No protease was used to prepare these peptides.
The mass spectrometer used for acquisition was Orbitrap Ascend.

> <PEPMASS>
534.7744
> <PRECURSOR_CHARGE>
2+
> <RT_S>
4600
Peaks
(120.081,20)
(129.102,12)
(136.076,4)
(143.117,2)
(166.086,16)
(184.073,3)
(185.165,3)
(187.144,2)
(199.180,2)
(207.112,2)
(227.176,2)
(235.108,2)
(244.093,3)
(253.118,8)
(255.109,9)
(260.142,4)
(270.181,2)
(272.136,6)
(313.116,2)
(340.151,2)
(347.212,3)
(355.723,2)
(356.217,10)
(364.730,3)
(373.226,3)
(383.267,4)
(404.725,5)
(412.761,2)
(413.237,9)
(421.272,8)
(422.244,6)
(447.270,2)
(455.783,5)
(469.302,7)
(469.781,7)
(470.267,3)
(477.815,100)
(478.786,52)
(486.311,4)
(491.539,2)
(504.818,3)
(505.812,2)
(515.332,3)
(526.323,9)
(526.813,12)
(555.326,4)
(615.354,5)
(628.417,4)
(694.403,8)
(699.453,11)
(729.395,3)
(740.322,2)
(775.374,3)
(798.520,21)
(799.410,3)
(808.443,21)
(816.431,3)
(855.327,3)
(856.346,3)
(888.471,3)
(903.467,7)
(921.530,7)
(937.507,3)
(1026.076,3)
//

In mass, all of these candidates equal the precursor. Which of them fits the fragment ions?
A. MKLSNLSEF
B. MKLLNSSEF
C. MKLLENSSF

The answer is C, MKLLENSSF. Ion types: b and y; matched: 5 for A, 6 for B and 11 for C.

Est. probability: 0.99
Fragment ions: {"imm F": 120.081, "y1": 166.086, "y2-H2O": 235.108, "y2": 253.118, "b2": 260.142, "y3": 340.151, "b3": 373.226, "b4": 486.311, "b5": 615.354, "b6": 729.395, "b7-NH3": 799.410, "b7": 816.431, "b8": 903.467, "y8": 937.507}
Likely co-fragmented peptide: DRVALRNLL/2 at m/z 535.33, with b2 272.136, y4 515.332, b5 555.326, y5 628.417, y6 699.453, y7 798.520